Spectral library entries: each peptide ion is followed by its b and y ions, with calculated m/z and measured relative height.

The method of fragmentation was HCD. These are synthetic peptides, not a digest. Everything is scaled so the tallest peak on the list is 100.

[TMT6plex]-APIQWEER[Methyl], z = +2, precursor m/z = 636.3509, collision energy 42
189.1346	97	y1
301.2073	100	b1
318.1772	69	y2
398.2601	15	b2
447.2198	6	y3
511.3441	38	b3
633.2991	11	y4
639.4027	52	b4
761.3577	9	y5
825.4821	9	b5
874.4418	5	y6
954.5247	9	b6
971.4945	33	y7
1083.5673	2	b7

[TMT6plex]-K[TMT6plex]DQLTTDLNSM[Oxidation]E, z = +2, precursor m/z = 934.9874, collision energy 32
148.0604	1	y1
295.0958	12	y2
382.1279	9	y3
496.1708	3	y4
573.3502	6	b6 2+
587.4281	6	b1
609.2549	1	y5
630.8636	100	b7 2+
687.4056	26	b8 2+
702.4550	20	b2
744.4271	41	b9 2+
787.9431	23	b10 2+
830.5136	6	b3
861.4608	4	b11 2+
943.5977	7	b4
1044.6454	4	b5
1145.6930	2	b6
1260.7200	15	b7
1373.8041	5	b8
1487.8469	5	b9

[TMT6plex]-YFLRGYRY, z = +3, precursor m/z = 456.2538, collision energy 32
182.0812	8	y1
338.1823	7	y2
357.6877	3	y5 2+
393.2336	64	b1
405.2472	23	b4 2+
414.2298	4	y6 2+
433.7579	7	b5 2+
487.7640	23	y7 2+
515.2896	21	b6 2+
540.3019	100	b2
558.2671	67	y4
593.3401	2	b7 2+
653.3860	19	b3
1029.5719	1	b6

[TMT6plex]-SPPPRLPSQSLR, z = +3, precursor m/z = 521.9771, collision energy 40
175.1190	76	y1
288.2030	7	y2
317.2022	75	b1
344.1928	12	y6 2+
375.2350	7	y3
382.7345	41	b5 2+
414.2550	16	b2
439.2765	7	b6 2+
478.7854	1	y8 2+
503.2936	8	y4
511.3078	2	b3
527.3118	6	y9 2+
531.3189	18	b8 2+
575.8382	15	y10 2+
590.3256	24	y5
595.3481	22	b9 2+
608.3605	2	b4
624.3646	61	y11 2+
638.8642	26	b10 2+
687.3784	100	y6
695.4062	13	b11 2+
800.4625	36	y7
1053.6163	2	y9
1150.6691	2	y10

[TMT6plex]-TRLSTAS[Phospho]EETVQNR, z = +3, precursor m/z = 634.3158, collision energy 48
175.1190	100	y1
244.1631	26	b2 2+
289.1619	19	y2
331.2179	18	b1
344.2212	9	b4 2+
394.7450	13	b5 2+
417.2205	33	y3
430.2636	10	b6 2+
487.3190	7	b2
516.2889	33	y4
617.3365	47	y5
746.3792	22	y6
875.4218	13	y7

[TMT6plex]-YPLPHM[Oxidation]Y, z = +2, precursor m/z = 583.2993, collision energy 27
329.1166	40	y2
393.2336	16	b1
419.2447	86	b5 2+
466.1755	8	y3
490.2863	3	b2
492.7624	100	b6 2+
563.2283	35	y4
603.3704	76	b3
700.4232	6	b4
773.3651	6	y6
837.4821	29	b5

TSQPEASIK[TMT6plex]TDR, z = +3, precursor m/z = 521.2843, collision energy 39
175.1190	19	y1
189.0870	4	b2
374.7294	3	y4 2+
391.1936	2	y3
431.2714	4	y5 2+
474.7874	8	y6 2+
510.3060	23	y7 2+
574.8273	15	y8 2+
623.3536	100	y9 2+
687.3829	2	y10 2+
1019.6047	1	y7
1148.6472	1	y8

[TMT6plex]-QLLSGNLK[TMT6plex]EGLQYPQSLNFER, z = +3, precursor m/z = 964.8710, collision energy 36
120.0811	4	immonium F
175.1190	48	y1
226.1186	9	y3 2+
304.1616	6	y2
358.2288	72	b1
451.2299	8	y3
471.3128	47	b2
495.7538	5	y8 2+
565.2729	13	y4
577.2855	2	y9 2+
584.3969	36	b3
656.9213	27	b8 2+
671.4290	17	b4
678.3569	7	y5
721.4426	34	b9 2+
728.4504	8	b5
749.9533	30	b10 2+
765.3890	15	y6
806.4954	34	b11 2+
842.4933	23	b6
870.5247	81	b12 2+
893.4476	8	y7
952.0563	49	b13 2+
955.5774	17	b7
969.5178	12	y14 2+
990.5003	100	y8
1000.5827	4	b14 2+
1026.0598	9	y15 2+
1064.6119	9	b15 2+
1083.0813	4	y16 2+
1108.1279	7	b16 2+
1111.5920	11	y17 2+
1153.5636	36	y9
1155.1080	24	y18 2+
1164.6700	3	b17 2+
1211.6500	21	y19 2+
1221.6915	5	b18 2+
1268.1920	26	y20 2+
1281.6222	27	y10
1295.2257	2	b19 2+
1312.8353	2	b8
1359.7469	22	b20 2+
1394.7063	8	y11
1451.7278	37	y12
1580.7704	23	y13
1611.9834	2	b11
1740.0420	3	b12
1938.0282	2	y14

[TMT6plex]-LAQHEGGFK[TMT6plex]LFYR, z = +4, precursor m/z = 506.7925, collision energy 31
175.1190	12	y1
338.1823	1	y2
340.2081	27	b4 2+
343.2543	5	b1
404.7294	27	b5 2+
414.2914	13	b2
433.2401	3	b6 2+
461.7508	2	b7 2+
476.2784	4	b9 3+
478.3000	3	y5 2+
494.9400	18	y10 3+
513.9731	5	b10 3+
542.3500	59	b3
551.8342	1	y6 2+
562.9959	2	b11 3+
580.3449	8	y7 2+
598.3348	3	y4
608.8557	100	y8 2+
617.3503	3	b12 3+
673.3770	73	y9 2+
679.4089	4	b4
741.9064	10	y10 2+

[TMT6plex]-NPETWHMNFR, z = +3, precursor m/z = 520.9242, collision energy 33
175.1190	12	y1
322.1874	6	y2
344.2131	50	b1
352.6685	75	y5 2+
436.2303	30	y3
445.7081	12	y6 2+
496.2320	11	y7 2+
497.7508	19	b6 2+
563.2711	5	b7 2+
567.2708	100	y4
570.3085	44	b3
609.2797	10	y9 2+
620.2925	6	b8 2+
671.3562	64	b4
704.3297	71	y5
857.4355	24	b5
890.4090	14	y6
991.4567	8	y7

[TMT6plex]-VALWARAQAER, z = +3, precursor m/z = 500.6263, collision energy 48
175.1190	100	y1
304.1616	6	y2
329.2386	57	b1
365.7014	1	y6 2+
375.1987	11	y3
400.2757	100	b2
401.2199	2	y7 2+
463.7923	7	b6 2+
494.2596	2	y8 2+
499.3109	2	b7 2+
503.2572	7	y4
513.3598	45	b3
563.3401	4	b8 2+
574.2944	18	y5
586.3202	4	y10 2+
699.4391	7	b4
770.4763	4	b5

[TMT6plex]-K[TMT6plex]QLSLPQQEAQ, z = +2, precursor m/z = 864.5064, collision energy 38
147.0764	33	y1
218.1135	18	y2
347.1561	2	y3
475.2147	5	y4
514.8470	100	b5 2+
563.3734	14	b6 2+
587.4281	34	b1
627.4027	53	b7 2+
691.4320	35	b8 2+
700.3260	14	y6
715.4867	29	b2
755.9533	29	b9 2+
791.4719	5	b10 2+
813.4101	1	y7
828.5707	34	b3
915.6028	77	b4
1028.6869	51	b5
1253.7982	9	b7
1381.8568	1	b8
1510.8993	1	b9

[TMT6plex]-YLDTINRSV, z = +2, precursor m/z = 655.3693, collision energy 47
118.0863	7	y1
205.1183	11	y2
345.2007	2	y6 2+
361.2194	11	y3
393.2336	61	b1
506.3176	23	b2
553.3138	2	b7 2+
588.3464	5	y5
621.3445	100	b3
689.3940	31	y6
722.3922	38	b4
804.4210	4	y7
835.4763	4	b5
917.5051	4	y8
949.5192	4	b6

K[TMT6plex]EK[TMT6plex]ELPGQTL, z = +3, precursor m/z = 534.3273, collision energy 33
132.1019	5	y1
233.1496	17	y2
422.7865	3	b3 2+
487.3078	31	b2
515.2824	9	y5
543.8498	100	b5 2+
592.3762	1	b6 2+
620.8869	18	b7 2+
684.9162	42	b8 2+
735.4401	5	b9 2+